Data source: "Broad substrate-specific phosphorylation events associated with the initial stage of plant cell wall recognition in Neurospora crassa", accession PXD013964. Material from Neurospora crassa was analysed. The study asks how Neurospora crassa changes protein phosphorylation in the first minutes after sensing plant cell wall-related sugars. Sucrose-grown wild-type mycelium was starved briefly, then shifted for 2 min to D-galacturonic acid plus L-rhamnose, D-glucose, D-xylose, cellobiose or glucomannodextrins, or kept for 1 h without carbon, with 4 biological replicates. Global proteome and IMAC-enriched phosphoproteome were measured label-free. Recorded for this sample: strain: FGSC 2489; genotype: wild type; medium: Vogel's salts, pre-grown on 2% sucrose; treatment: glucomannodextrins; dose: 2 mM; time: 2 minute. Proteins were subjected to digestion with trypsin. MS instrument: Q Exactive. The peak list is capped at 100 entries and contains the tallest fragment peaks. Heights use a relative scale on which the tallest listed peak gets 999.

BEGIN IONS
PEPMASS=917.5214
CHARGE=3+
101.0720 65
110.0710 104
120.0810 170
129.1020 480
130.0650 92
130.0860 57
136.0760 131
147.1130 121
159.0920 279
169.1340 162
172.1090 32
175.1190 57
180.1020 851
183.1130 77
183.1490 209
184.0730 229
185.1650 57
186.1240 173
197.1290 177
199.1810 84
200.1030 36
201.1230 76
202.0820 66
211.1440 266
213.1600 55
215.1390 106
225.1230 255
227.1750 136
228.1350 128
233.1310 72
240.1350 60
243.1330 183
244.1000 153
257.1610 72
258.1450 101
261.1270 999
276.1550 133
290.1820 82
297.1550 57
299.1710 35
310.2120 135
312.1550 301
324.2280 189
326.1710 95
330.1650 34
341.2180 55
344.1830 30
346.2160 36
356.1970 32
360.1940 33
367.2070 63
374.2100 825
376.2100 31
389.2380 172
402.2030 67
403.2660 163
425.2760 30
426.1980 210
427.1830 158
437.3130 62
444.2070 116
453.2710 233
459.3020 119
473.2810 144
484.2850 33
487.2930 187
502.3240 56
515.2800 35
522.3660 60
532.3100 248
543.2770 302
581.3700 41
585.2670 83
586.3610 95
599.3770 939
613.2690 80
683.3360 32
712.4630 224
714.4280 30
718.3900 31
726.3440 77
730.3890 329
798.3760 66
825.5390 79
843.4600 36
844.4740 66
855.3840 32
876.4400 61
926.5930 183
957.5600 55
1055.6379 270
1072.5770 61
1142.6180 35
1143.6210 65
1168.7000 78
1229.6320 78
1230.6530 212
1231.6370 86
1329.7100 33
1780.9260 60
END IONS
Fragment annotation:
y1 +K: 147.1130
y2 +E: 276.1550
y3 +L: 389.2380
y4 +L: 502.3240
y5 +P: 599.3770
y6 +L: 712.4630
y7 +L: 825.5390
y8 +T: 926.5930
y9 +E: 1055.6379
y10 +I: 1168.7000
b2 +IM(ox): 261.1270
b3 +L: 374.2100
b4 +L: 487.2930
b5 +V: 586.3610
b6 +Q: 714.4280
y1-H2O: 129.1020
y1-NH3: 130.0860
y2-H2O: 258.1450
y5-H2O: 581.3700
b2-CH4SO: 197.1290
b3-CH4SO: 310.2120
b3-H2O: 356.1970
b5-CH4SO: 522.3660
a2: 233.1310
a3: 346.2160
a4: 459.3020
int AGK: 257.1610
int VQA: 299.1710
int PVD: 312.1550
int LLP: 324.2280
int IET-H2O: 326.1710
int LVQ: 341.2180
int IET: 344.1830
int TLLP: 425.2760
int PVDD: 427.1830
int LLPL: 437.3130
int PLLE: 453.2710
int M(ox)LLV: 473.2810
int PVDDWI: 726.3440
Imm-Q: 101.0720
Imm-W: 159.0920
Putative peptide: IM(ox)LLVQAGKPVDDWIETLLPLLEK
Estimated confidence: 99%
Mods: oxidation on M2 | Chemical formula: C128H212N28O36S | Calculated monoisotopic mass: 2749.5340 Da | Bond coverage: 15 of 23 | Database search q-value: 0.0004 | From protein: 6-phosphogluconate dehydrogenase, decarboxylating (ppm-2, Q7SFZ4) | Protein positions: 73-96 | Neutral mass: 2749.542 Da